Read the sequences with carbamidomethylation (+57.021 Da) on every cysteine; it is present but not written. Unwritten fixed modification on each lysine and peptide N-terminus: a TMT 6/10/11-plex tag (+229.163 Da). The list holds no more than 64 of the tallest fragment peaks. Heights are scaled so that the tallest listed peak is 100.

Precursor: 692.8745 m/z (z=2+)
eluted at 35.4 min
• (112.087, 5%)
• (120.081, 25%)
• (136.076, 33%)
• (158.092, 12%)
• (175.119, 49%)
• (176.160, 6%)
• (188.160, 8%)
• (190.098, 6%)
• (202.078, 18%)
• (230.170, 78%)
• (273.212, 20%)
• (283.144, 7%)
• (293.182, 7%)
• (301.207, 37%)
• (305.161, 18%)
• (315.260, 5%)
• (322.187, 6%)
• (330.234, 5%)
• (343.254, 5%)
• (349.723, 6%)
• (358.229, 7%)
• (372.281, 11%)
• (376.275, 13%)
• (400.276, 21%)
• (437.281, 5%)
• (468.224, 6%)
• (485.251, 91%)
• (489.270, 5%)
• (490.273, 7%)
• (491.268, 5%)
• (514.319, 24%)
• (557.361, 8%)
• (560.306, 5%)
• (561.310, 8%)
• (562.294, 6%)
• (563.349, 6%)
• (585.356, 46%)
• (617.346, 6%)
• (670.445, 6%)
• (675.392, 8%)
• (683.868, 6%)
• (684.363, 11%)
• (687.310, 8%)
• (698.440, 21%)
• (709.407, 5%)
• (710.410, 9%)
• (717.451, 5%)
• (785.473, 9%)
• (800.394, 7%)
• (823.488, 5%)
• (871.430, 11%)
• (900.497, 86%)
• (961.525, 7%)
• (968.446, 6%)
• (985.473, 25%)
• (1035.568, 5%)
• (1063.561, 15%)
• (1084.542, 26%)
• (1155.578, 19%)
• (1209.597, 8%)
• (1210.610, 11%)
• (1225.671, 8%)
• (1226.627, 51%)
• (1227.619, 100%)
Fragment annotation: 175.119 = y1 +R; 322.187 = y2 +F; 485.251 = y3 +Y; 687.310 = y5 +SD; 800.394 = y6 +L; 871.430 = y7 +A; 985.473 = y8 +N; 1084.542 = y9 +V; 301.207 = b1 +A; 400.276 = b2 +V; 514.319 = b3 +N; 585.356 = b4 +A; 698.440 = b5 +L; 785.473 = b6 +S; 900.497 = b7 +D; 1063.561 = b8 +Y; 158.092 = y1-NH3; 305.161 = y2-NH3; 468.224 = y3-NH3; 968.446 = y8-NH3; 273.212 = a1; 372.281 = a2; 557.361 = a4; 670.445 = a5; 1035.568 = a8; 683.868 = parent-H2O 2+; 684.363 = parent-NH3 2+; 112.087 = immonium R-NH3; 120.081 = immonium F; 136.076 = immonium Y; 230.170 = cleaved tag
Call: AVNALSDYFR, secure, 99%
Molecular formula: C60[13C]4H98N15[15N]O18; Calculated mass: 1383.7350 Da; Matched intensity: 66%; Bonds covered: 9 of 9; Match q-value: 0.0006

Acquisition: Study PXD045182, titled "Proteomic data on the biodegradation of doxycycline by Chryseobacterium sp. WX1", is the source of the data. The sample analysed here came from Chryseobacterium sp. P567. Experimental condition: strain: WX1; material: cells; time: 24 h; medium: doxycycline degradation medium. Digested with trypsin. Recorded with HCD fragmentation (instrument: Orbitrap Exploris 480).